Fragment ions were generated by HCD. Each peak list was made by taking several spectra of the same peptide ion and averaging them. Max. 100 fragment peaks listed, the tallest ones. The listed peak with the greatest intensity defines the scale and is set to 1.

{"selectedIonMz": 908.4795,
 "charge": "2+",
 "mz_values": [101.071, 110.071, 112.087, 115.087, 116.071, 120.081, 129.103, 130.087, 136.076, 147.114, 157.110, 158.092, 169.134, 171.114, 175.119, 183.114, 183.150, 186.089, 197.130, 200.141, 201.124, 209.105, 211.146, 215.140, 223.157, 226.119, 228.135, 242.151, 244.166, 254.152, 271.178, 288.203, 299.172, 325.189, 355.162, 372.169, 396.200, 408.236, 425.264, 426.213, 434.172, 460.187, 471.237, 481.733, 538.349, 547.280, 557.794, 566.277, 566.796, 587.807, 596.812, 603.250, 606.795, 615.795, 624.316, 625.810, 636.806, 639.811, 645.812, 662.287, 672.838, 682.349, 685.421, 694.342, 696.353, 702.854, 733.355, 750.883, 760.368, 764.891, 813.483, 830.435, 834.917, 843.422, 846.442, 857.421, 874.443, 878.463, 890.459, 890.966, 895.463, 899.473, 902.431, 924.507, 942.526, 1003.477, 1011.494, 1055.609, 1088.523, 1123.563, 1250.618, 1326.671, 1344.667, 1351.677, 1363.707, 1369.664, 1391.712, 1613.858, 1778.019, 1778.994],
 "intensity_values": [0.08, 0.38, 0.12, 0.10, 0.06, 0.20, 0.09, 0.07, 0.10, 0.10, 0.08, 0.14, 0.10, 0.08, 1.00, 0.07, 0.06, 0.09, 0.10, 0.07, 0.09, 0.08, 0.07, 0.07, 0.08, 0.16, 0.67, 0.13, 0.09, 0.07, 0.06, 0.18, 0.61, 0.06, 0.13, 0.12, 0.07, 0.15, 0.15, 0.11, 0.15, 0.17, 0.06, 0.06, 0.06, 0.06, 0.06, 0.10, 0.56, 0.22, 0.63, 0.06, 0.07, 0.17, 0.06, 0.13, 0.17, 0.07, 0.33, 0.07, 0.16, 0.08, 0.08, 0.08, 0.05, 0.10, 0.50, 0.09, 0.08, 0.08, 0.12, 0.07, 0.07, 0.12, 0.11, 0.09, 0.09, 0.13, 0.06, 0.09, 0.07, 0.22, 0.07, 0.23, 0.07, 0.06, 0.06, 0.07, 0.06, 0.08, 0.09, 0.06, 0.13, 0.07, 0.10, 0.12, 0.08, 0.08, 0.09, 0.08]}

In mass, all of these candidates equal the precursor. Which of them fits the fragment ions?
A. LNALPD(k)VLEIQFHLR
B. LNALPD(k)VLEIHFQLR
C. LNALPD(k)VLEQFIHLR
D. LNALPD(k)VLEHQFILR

Option C. b and y ions that find a matching peak: 14 for A, 12 for B, 16 for C and 12 for D.

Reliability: 99%
Explained peaks: immonium Q = 101.071, immonium H = 110.071, immonium R-17 = 112.087, immonium F = 120.081, y1-18 = 157.110, y1-17 = 158.092, y1 = 175.119, internal-LP-28 = 183.150, internal-NA = 186.089, a2 = 200.141, internal-LP = 211.146, b2 = 228.135, a3 = 271.178, y2 = 288.203, b3 = 299.172, y3-17 = 408.236, y3 = 425.264, y4 = 538.349, y10-17^2 = 645.812, b6 = 662.287, y5 = 685.421, y11-17^2 = 694.342, y11^2 = 702.854, y12-17^2 = 750.883, b13^2 = 764.891, y6 = 813.483, y14-17^2 = 843.422, a8 = 846.442, b8-17 = 857.421, b8 = 874.443, parent-18^2 = 899.473, y7-18 = 924.507, y7 = 942.526, b9 = 1003.477, y8 = 1055.609, a12 = 1363.707, b12 = 1391.712